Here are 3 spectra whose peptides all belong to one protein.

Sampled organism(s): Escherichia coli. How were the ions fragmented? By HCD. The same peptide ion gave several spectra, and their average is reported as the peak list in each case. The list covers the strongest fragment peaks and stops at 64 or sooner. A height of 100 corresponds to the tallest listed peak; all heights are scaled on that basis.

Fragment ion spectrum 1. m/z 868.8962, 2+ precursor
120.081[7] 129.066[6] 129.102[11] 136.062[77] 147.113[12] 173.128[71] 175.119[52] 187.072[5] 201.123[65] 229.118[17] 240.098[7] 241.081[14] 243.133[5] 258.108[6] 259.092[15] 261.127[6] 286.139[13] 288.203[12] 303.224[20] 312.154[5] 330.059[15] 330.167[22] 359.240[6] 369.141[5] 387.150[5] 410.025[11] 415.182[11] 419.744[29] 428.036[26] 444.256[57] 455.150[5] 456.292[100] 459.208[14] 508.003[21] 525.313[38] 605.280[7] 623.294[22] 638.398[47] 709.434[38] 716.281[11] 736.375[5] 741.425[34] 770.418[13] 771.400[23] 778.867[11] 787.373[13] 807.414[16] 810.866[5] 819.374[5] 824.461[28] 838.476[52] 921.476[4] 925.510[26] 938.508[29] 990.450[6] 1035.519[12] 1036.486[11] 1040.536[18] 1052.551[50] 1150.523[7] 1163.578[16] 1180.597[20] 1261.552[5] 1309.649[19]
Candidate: SLEEQNNDALS(ph)PAIR (0.99)
Fragment annotation: 175.119 = y1 +R, 288.203 = y2 +I, 359.240 = y3 +A, 456.292 = y4 +P, 623.294 = y5 +S(ph), 736.375 = y6 +L, 807.414 = y7 +A, 1036.486 = y9 +ND, 1150.523 = y10 +N, 201.123 = b2 +SL, 330.167 = b3 +E, 459.208 = b4 +E, 525.313 = y5-H3PO4, 605.280 = y5-H2O, 638.398 = y6-H3PO4, 709.434 = y7-H3PO4, 824.461 = y8-H3PO4, 938.508 = y9-H3PO4, 1052.551 = y10-H3PO4, 1180.597 = y11-H3PO4, 1261.552 = y11-NH3, 1309.649 = y12-H3PO4, 312.154 = b3-H2O, 173.128 = a2, 187.072 = int. DA, 240.098 = int. EQ-H2O, 241.081 = int. EE-H2O, 243.133 = int. LE, 258.108 = int. EQ, 259.092 = int. EE, 369.141 = int. EEQ-H2O, 387.150 = int. EEQ

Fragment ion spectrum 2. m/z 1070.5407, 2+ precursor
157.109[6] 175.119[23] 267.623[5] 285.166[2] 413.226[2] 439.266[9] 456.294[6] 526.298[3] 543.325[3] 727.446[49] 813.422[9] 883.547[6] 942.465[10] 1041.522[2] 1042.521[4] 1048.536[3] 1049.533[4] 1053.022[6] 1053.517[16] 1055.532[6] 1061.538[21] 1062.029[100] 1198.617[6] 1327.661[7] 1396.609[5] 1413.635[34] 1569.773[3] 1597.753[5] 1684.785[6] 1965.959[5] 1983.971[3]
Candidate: RQQASLEEQNNDALSPAIR (0.99)
Fragment annotation: 175.119 = y1 +R, 456.294 = y4 +PAI, 543.325 = y5 +S, 727.446 = y7 +AL, 1198.617 = y11, 1327.661 = y12 +E, 1569.773 = y14 +LE, 1983.971 = y18, 285.166 = b2 +RQ, 413.226 = b3 +Q, 813.422 = b7, 942.465 = b8 +E, 1413.635 = b12, 1597.753 = b14 +AL, 1684.785 = b15 +S, 1965.959 = b18 +PAI, 157.109 = y1-H2O, 439.266 = y4-NH3, 526.298 = y5-NH3, 1396.609 = b12-NH3, 1061.538 = parent-H2O 2+, 1062.029 = parent-NH3 2+

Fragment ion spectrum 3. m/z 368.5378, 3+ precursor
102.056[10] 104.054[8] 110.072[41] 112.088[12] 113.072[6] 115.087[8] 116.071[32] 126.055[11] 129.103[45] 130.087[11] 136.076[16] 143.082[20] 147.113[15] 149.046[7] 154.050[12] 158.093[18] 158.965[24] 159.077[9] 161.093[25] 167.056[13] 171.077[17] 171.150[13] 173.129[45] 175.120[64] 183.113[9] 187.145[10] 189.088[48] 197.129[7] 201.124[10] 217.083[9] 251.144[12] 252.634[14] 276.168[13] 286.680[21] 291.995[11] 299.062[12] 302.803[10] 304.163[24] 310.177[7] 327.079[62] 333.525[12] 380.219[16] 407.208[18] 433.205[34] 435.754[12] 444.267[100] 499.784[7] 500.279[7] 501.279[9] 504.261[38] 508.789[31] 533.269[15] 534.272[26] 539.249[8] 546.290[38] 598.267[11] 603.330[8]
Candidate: SEKRVPMTR (0.99)
Fragment annotation: 175.120 = y1 +R, 276.168 = y2 +T, 407.208 = y3 +M, 504.261 = y4 +P, 252.634 = y4 2+, 603.330 = y5 +V, 380.219 = y6 2+ +R, 444.267 = y7 2+ +K, 508.789 = y8 2+ +E, 217.083 = b2 +SE, 501.279 = b4 +KR, 251.144 = b4 2+, 158.093 = y1-NH3, 435.754 = y7-NH3 2+, 499.784 = y8-H2O 2+, 500.279 = y8-NH3 2+, 189.088 = a2, 102.056 = immonium E, 104.054 = immonium M, 112.088 = immonium R-NH3

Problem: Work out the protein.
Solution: Dihydrolipoyllysine-residue succinyltransferase component of 2-oxoglutarate dehydrogenase complex (sucB, P0AFG6).

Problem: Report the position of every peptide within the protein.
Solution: RQQASLEEQNNDALSPAIR (101-119), SLEEQNNDALSPAIR (105-119), SEKRVPMTR (175-183).

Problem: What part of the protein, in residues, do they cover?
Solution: A total of 28 of 405 residues (7%).